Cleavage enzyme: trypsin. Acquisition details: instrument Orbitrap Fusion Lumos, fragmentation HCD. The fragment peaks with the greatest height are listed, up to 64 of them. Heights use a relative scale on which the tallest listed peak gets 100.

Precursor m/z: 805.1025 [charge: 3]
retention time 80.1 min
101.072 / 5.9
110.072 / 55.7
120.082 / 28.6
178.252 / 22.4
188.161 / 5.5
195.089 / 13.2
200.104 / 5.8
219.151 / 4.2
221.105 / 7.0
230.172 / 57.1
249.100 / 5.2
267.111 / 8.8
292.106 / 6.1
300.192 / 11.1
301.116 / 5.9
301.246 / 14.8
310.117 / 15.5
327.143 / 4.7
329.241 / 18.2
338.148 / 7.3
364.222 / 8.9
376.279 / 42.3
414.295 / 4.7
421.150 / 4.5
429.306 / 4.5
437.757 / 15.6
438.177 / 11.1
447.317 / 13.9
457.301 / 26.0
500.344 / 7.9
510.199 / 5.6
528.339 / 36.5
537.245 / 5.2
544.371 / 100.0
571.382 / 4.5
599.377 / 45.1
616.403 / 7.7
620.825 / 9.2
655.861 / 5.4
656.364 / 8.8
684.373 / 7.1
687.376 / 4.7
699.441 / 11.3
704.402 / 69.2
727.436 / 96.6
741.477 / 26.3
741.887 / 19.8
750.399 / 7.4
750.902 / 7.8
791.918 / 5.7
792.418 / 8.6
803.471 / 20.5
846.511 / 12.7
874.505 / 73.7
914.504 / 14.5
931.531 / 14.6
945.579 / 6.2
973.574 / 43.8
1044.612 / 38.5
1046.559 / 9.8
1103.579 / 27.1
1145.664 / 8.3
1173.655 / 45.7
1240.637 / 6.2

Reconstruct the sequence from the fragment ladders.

The precursor at m/z 805.1025, charge 3+, has a neutral mass of 2412.286 Da.

Here is the y series, read from the C-terminus and starting from water plus a proton (19.018):
y1 376.279: +357.261 = K(+229.16)
y2 447.317: +71.038 = A
y3 544.371: +97.054 = P
y4 704.402: +160.031 = C(+57.02)
y5 803.471: +99.069 = V
y6 931.531: +128.060 = Q
y7 1046.559: +115.028 = D
y8 1103.579: +57.020 = G
y9 1240.637: +137.058 = H
The last y ion falls 1172.66 short of MH+, which corresponds to a gap, not read here

b ladder from the N-terminus, baseline proton = 1.007:
b1 329.241: +328.234 = V with the terminal +229.16
b2 457.301: +128.060 = Q
b3 528.339: +71.038 = A
b4 599.377: +71.038 = A
b5 727.436: +128.059 = Q
b6 874.505: +147.069 = F
b7 973.574: +99.069 = V
b8 1044.612: +71.038 = A
b9 1173.655: +129.043 = E

The peptide assignment is [TMT6plex]-VQAAQFVAEHGDQVC[Carbamidomethyl]PAK[TMT6plex], for which the calculated mass is 2412.263 Da.

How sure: 0.99
What each peak is: imm. Q = 101.072 | imm. H = 110.072 | imm. F = 120.082 | int HG = 195.089 | int QA = 200.104 | tag ion = 230.172 | int EH-H2O = 249.100 | int EH = 267.111 | int GDQ = 301.116 | a1 = 301.246 | int HGD = 310.117 | b1 = 329.241 | int AEH = 338.148 | y1 = 376.279 | a2 = 429.306 | int HGDQ = 438.177 | y2 = 447.317 | b2 = 457.301 | a3 = 500.344 | b3 = 528.339 | y3 = 544.371 | a4 = 571.382 | b4 = 599.377 | y9(2+) = 620.825 | b10(2+) = 655.861 | b11(2+) = 684.373 | y4-NH3 = 687.376 | a5 = 699.441 | y4 = 704.402 | b5 = 727.436 | b12(2+) = 741.887 | y5 = 803.471 | a6 = 846.511 | b6 = 874.505 | y6-NH3 = 914.504 | y6 = 931.531 | a7 = 945.579 | b7 = 973.574 | b8 = 1044.612 | y7 = 1046.559 | y8 = 1103.579 | a9 = 1145.664 | b9 = 1173.655 | y9 = 1240.637